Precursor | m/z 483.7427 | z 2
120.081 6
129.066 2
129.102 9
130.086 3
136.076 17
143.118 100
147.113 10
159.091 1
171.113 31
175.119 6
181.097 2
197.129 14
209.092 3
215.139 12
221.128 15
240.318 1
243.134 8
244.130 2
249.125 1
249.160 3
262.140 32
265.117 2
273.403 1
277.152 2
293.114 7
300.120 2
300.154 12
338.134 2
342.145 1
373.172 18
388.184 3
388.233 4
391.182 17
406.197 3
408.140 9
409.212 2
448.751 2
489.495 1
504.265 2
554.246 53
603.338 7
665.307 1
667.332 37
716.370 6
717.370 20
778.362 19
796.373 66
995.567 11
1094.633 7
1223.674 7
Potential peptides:
- GLEIYEDK: 99%
Mods: none
Chemical formula: C43H67N9O16
Calculated mass: 965.4706 Da
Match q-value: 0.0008
Protein: Protein yellow (LOC113498622, A0A7E5W1J7)
Taxon: Trichoplusia ni
Residues whose order the peaks leave open: G1-L2
Marked peaks:
120.081 6 <?>
129.066 2 <?>
129.102 9 <y1-H2O+>
130.086 3 <y1-NH3+>
136.076 17 <Imm-Y>
143.118 100 <a2+>
147.113 10 <y1+>
159.091 1 <?>
171.113 31 <b2+>
175.119 6 <?>
181.097 2 <?>
197.129 14 <?>
209.092 3 <?>
215.139 12 <int LE-CO>
221.128 15 <?>
240.318 1 <?>
243.134 8 <int LE>
244.130 2 <y2-H2O+>
249.125 1 <?>
249.160 3 <int IY-CO>
262.140 32 <y2+>
265.117 2 <int YE-CO>
273.403 1 <?>
277.152 2 <int IY>
293.114 7 <int YE>
300.120 2 <?>
300.154 12 <b3+>
338.134 2 <?>
342.145 1 <?>
373.172 18 <y3-H2O+>
388.184 3 <int EIY-H2O>
388.233 4 <?>
391.182 17 <y3+>
406.197 3 <int EIY>
408.140 9 <int YED>
409.212 2 <?>
448.751 2 <?>
489.495 1 <?>
504.265 2 <?>
554.246 53 <y4+>
603.338 7 <?>
665.307 1 <?>
667.332 37 <y5+>
716.370 6 <?>
717.370 20 <?>
778.362 19 <y6-H2O+>
796.373 66 <y6+>
995.567 11 <?>
1094.633 7 <?>
1223.674 7 <?>

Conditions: Organisms in this study: Spodoptera frugiperda and Trichoplusia ni. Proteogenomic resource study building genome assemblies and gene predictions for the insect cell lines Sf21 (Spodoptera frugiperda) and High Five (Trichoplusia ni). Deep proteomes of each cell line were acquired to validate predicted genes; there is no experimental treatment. The proteins were cleaved with trypsin. Peaks come from MaxQuant's processed lists, in which most multiply charged fragments are given as 1+.